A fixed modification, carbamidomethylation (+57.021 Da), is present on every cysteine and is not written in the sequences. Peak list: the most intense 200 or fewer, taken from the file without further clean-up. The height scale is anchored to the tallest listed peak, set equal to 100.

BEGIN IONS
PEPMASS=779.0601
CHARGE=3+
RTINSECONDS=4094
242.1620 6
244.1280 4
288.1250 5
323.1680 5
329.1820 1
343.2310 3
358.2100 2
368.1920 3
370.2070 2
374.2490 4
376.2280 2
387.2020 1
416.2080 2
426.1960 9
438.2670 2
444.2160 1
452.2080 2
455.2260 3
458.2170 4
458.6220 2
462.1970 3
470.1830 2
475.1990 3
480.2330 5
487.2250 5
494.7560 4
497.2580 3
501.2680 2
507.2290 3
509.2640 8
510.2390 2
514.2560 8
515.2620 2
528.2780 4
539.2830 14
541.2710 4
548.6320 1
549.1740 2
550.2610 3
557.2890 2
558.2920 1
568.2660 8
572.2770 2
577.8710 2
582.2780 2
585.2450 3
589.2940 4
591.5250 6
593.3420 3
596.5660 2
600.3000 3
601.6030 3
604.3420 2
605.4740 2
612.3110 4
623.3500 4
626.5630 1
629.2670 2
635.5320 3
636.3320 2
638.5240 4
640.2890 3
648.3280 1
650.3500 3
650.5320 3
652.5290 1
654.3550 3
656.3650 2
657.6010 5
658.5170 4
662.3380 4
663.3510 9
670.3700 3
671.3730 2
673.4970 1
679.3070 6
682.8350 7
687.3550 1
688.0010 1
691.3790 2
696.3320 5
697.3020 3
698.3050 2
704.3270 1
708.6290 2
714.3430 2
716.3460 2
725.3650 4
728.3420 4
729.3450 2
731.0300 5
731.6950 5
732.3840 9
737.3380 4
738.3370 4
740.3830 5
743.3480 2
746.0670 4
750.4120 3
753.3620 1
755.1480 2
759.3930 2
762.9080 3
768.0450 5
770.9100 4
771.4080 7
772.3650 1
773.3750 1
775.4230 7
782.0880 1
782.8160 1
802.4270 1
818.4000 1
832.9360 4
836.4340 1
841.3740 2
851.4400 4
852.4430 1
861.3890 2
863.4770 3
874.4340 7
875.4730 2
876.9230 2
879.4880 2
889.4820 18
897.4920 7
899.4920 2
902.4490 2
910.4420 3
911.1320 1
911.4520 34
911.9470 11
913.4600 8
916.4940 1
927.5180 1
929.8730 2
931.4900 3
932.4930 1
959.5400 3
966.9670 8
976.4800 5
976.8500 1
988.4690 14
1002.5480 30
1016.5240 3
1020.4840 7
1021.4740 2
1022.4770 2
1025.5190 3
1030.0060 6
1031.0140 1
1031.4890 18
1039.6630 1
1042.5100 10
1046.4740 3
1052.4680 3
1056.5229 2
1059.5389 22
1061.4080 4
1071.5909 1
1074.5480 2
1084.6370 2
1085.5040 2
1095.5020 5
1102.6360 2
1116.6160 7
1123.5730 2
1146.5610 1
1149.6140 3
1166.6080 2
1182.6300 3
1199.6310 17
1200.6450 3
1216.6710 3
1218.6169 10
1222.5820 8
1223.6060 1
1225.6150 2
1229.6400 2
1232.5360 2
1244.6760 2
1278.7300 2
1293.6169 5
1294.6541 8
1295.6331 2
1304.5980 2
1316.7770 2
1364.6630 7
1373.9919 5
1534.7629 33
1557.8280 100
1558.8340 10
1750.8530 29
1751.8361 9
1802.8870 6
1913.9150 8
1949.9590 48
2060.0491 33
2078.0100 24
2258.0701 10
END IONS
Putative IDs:
  GSLQQASEAVAAYAGEDLAERAK: very strong
Modified residues: none
Elemental formula: C98H159N29O37
Theoretical neutral mass: 2334.1452 Da
Precursor error: +5.7 ppm
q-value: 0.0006
Observed mass: 2334.158 Da
Order not fixed by the main ion series: G1-S2, S7-E8, D17-E20, R21-K23
Fragment ions: 329.1820: internal-SLQ; 368.1920: b4-H2O; 370.2070: internal-LQQ; 374.2490: y3; 494.7560: y9++; 514.2560: b5; 515.2620: b5 isotope; 568.2660: b6-NH3; 682.8350: y13++; 731.0300: y21+++; 732.3840: y14++; 759.3930: y15-NH3++; 773.3750: p-NH3+++; 802.4270: y7; 902.4490: y18-H2O++; 911.4520: y18++; 911.9470: y18++ isotope; 913.4600: y8-H2O; 931.4900: y8; 932.4930: y8 isotope; 966.9670: y19-NH3++; 1042.5100: b11; 1059.5389: y10; 1222.5820: y11; 1293.6169: y12; 1364.6630: y13; 1534.7629: y15; 1750.8530: y17; 1949.9590: y19; 2078.0100: y20

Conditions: The protease here was trypsin. The instrument used was timsTOF Pro.